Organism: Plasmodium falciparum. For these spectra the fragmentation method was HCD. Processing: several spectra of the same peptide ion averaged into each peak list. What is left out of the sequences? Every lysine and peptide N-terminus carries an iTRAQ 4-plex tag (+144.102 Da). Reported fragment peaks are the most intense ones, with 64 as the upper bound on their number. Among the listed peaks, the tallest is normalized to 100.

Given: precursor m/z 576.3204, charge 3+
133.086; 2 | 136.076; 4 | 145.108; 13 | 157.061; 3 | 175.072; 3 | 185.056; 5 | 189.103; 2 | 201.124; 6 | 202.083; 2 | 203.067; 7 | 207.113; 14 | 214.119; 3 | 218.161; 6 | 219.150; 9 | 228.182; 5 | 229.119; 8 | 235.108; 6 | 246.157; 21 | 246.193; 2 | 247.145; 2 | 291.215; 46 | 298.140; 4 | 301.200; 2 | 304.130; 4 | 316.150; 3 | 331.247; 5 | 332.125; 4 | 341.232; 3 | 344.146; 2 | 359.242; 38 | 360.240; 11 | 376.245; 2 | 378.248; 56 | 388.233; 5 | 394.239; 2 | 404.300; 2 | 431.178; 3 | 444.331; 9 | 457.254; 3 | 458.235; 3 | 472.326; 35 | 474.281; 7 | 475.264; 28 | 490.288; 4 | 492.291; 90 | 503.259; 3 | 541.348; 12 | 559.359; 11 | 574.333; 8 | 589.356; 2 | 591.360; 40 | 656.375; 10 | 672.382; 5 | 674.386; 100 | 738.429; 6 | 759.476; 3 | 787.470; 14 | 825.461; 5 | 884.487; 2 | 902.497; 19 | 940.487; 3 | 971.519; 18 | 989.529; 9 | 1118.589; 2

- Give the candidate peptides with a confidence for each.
  TILSDIDSFVNSK
Confidence in the match: 0.99

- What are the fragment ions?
  291.22 y1
378.25 y2
492.29 y3
591.36 y4
738.43 y5
825.46 y6
940.49 y7
246.16 b1
359.24 b2
472.33 b3
559.36 b4
674.39 b5
787.47 b6
902.50 b7
989.53 b8
360.24 y2-H2O
474.28 y3-H2O
475.26 y3-NH3
574.33 y4-NH3
341.23 b2-H2O
541.35 b4-H2O
656.38 b5-H2O
884.49 b7-H2O
971.52 b8-H2O
1118.59 b9-H2O
218.16 a1
331.25 a2
444.33 a3
759.48 a6
175.07 SD-CO internal
185.06 SD-H2O internal
201.12 LS internal
202.08 NS internal
203.07 SD internal
207.11 SF-CO internal
214.12 VN internal
219.15 FV-CO internal
229.12 DI internal
235.11 SF internal
247.15 FV internal
298.14 LSD-H2O internal
316.15 LSD internal
344.15 DID internal
431.18 SDID internal
145.11 cleaved tag

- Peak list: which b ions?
  b1, b2, b3, b4, b5, b6, b7 and b8.

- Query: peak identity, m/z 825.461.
  The ion observed at m/z 825.461 is y6. It represents the last 6 residues (SFVNSK), charge 1+.

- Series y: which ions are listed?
  y1, y2, y3, y4, y5, y6 and y7.